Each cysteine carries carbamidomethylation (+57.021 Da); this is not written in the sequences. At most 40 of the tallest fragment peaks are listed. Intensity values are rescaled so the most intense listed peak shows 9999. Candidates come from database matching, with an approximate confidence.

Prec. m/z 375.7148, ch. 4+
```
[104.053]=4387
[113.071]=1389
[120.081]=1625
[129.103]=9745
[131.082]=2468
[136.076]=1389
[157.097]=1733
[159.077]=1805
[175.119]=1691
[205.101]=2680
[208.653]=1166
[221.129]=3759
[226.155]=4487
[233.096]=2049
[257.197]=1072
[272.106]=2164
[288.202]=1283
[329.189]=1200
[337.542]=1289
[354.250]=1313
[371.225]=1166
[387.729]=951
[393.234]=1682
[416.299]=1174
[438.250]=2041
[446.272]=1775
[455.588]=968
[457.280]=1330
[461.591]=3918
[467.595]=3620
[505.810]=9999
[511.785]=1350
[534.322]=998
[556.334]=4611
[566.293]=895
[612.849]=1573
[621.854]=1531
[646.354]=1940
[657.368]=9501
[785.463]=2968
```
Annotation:
- y1 +R, 175.119
- y2 +L, 288.202
- y4 +SA, 446.272
- y6 +PN, 657.368
- y6++, 329.189
- y7 +K, 785.463
- y7++, 393.234
- y8++ +K, 457.280
- y9++ +P, 505.810
- y9+++, 337.542
- y10++ +T, 556.334
- y10+++, 371.225
- y11++ +M, 621.854
- y13+++ +GT, 467.595
- b2 +VG, 157.097
- y11-H2O++, 612.849
- a2, 129.103
- int(GT-CO), 131.082
- int(GT), 159.077
- int(TM-CO), 205.101
- int(PK), 226.155
- int(TM), 233.096
- int(KK), 257.197
- int(PKK), 354.250
- immonium M, 104.053
Putative peptide: VGTMTPKKPNSALR (99%)
PTMs: none
Formula: C64H114N20O19S
Calculated mass: 1498.8290 Da
Precursor mass error: +0.7 ppm
Matched intensity: 75%
Backbone bonds with an ion: 11 of 13
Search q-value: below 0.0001
Protein match: Small ribosomal subunit protein uS12 (rpsL, P0A0G7)
Protein's organism: Staphylococcus aureus
Residues the ladder does not order: P9-N10, S11-A12

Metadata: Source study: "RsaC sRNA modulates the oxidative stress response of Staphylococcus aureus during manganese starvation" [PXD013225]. Sampled organism(s): Staphylococcus aureus. The sample: material: cytoplasmic proteins; method: label-free nanoLC-MS/MS. The digest was prepared with trypsin.